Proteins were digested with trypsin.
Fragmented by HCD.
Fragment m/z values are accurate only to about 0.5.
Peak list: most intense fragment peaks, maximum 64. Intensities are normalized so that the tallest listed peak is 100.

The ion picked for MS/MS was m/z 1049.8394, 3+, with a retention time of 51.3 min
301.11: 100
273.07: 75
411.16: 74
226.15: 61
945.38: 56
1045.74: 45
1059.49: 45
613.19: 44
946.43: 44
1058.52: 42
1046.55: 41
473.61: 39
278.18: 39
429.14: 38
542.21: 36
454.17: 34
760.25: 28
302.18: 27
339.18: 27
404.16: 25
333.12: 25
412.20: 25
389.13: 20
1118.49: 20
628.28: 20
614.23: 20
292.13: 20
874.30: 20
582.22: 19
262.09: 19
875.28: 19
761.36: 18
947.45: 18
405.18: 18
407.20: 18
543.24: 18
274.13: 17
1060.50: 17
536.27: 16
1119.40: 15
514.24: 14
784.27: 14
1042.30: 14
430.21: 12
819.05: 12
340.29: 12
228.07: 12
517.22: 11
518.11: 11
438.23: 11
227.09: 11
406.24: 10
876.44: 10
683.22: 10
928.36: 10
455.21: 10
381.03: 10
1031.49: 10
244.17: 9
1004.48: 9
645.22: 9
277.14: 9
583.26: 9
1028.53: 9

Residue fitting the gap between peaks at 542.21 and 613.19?
The distance between the peaks is 70.98, which fits the residue mass of alanine (A), 71.04.

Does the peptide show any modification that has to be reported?
No, none.

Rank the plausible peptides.
HYQIAFNAIPQIDKFQDNGYTFEEMK, 99%

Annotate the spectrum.
y2+ at 278.18 | y3+ at 407.20 | y4+ at 536.27 | y5+ at 683.22 | y6+ at 784.27 | y8+ at 1004.48 | y9+ at 1118.49 | y13++ at 819.05 | y17++ at 1045.74 | b2+ at 301.11 | b3+ at 429.14 | b4+ at 542.21 | b5+ at 613.19 | b6+ at 760.25 | b7+ at 874.30 | b8+ at 945.38 | b9+ at 1058.52 | y3-H2O+ at 389.13 | b3-H2O+ at 411.16 | b8-NH3+ at 928.36 | a2+ at 273.07 | a4+ at 514.24 | b3-H2O+ isotope at 412.20 | b3+ isotope at 430.21 | b5+ isotope at 614.23 | y9+ isotope at 1119.40

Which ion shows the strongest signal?
m/z 301.11 is identified as b2+, representing the first 2 residues (HY), charge 1+.

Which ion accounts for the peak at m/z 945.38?
The signal at m/z 945.38 corresponds to b8+, namely the first 8 residues (HYQIAFNA), charge 1+.

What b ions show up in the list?
b2, b3, b4, b5, b6, b7, b8 and b9.

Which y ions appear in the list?
y2, y3, y4, y5, y6, y8, y9, y13 and y17.